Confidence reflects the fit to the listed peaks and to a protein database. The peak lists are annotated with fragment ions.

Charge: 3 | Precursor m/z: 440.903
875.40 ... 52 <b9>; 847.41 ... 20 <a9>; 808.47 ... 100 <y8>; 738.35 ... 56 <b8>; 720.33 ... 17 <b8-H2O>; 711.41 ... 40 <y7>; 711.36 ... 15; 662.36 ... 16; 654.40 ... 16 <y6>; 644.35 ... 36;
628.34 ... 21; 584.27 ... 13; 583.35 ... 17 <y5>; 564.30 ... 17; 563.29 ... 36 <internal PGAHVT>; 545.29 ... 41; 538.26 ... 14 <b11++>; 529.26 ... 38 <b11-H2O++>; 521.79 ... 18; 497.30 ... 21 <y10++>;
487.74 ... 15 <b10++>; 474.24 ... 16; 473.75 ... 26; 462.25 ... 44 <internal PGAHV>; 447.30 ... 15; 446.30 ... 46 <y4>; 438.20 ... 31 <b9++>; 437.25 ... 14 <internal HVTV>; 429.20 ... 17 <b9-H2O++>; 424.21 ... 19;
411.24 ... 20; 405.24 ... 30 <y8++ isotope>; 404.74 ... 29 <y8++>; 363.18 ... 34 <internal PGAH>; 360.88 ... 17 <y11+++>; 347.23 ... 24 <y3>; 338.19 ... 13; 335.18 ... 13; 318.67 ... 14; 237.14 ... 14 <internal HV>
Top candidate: (pyro)-EESGKPGAHVTVK (0.70); else another sequence or form (0.30)

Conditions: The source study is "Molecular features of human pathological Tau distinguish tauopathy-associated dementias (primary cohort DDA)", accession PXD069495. Sample: Homo sapiens. The sample: material: cerebral cortex; clinical group: chronic traumatic encephalopathy; extract: sarkosyl-insoluble fraction. Proteolytic enzyme: trypsin. Instrument | timsTOF Pro.